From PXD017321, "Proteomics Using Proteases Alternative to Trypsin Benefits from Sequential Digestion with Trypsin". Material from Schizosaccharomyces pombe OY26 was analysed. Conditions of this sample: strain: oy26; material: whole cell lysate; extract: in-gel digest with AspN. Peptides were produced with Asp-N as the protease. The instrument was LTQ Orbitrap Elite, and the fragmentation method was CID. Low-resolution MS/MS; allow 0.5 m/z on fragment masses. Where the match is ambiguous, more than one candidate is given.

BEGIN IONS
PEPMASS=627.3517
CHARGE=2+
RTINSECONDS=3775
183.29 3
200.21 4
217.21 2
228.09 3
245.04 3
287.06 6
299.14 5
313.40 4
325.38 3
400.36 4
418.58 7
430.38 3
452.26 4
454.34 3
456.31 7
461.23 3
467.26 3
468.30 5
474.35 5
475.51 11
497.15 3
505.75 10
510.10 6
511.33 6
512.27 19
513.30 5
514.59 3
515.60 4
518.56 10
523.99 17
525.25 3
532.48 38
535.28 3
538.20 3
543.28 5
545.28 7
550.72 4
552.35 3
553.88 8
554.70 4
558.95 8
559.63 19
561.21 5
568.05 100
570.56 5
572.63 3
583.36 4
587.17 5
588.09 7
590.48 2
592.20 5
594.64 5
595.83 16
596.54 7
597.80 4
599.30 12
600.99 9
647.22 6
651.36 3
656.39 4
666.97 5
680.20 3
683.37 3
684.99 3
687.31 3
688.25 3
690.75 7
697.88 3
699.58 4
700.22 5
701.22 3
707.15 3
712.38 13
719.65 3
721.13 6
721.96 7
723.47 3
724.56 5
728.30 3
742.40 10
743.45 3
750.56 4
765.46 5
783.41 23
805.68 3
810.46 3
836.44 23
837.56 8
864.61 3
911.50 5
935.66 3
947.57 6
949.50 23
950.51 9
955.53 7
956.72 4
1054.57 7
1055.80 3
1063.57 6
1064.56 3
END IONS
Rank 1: AQVGRPNILNAT
Posterior probability: 99%
Lower-ranked matches: n/a
Molecular formula: C53H92N18O17
Precursor mass error: +0.1 ppm
Cleavages seen: 7 of 11
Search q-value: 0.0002
Source protein: Small ribosomal subunit protein uS2A (rps001, Q9Y7L8)
Protein positions: 2-13
Taxon: Schizosaccharomyces pombe
Residues the ladder does not order: A1-Q2, G4-R5, P6-I8
Fragment assignments: b11 2+ (568.05), b10 2+ (532.48), b9 (949.50), b8 (836.44), b5 (512.27), b9 2+ (475.51), y7 (742.40), b9 iso1 (950.51), b8 iso1 (837.56), b11-H2O 2+ (558.95), y9 (955.53), y10 (1054.57), b10 (1063.57), b3 (299.14), y9 iso1 (956.72), b10 iso1 (1064.56), y7 iso1 (743.45)